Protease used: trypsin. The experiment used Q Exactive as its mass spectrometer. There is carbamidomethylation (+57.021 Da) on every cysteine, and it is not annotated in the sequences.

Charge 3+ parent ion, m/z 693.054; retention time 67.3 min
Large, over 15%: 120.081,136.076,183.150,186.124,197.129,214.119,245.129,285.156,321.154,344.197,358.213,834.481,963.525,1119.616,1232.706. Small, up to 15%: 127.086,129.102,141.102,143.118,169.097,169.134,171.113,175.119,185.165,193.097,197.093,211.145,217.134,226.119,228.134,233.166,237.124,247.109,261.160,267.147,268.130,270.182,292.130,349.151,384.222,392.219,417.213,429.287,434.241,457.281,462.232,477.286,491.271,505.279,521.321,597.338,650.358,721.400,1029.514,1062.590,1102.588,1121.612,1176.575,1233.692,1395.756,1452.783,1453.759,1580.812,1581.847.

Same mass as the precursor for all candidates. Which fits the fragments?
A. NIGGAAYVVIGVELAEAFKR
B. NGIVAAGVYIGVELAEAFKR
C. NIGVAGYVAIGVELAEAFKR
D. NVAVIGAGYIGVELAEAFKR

NVAVIGAGYIGVELAEAFKR, labeled D. Matched b and y ion counts: 12 for A, 13 for B, 13 for C and 16 for D.

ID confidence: very high
Identified fragments: 175.12 is y1 +R | 521.32 is y4 +AFK | 261.16 is y4^2 | 650.36 is y5 +E | 721.40 is y6 +A | 834.48 is y7 +L | 963.53 is y8 +E | 1062.59 is y9 +V | 1119.62 is y10 +G | 1232.71 is y11 +I | 1395.76 is y12 +Y | 1452.78 is y13 +G | 1580.81 is y15 +GA | 214.12 is b2 +NV | 285.16 is b3 +A | 384.22 is b4 +V | 217.13 is y3-NH3^2 | 1102.59 is y10-NH3 | 197.09 is b2-NH3 | 267.15 is b3-H2O | 268.13 is b3-NH3 | 186.12 is a2 | 143.12 is int VA-CO | 171.11 is int VA | 270.18 is int VAV | 292.13 is int AGY | 349.15 is int GAGY | 120.08 is imm. F | 136.08 is imm. Y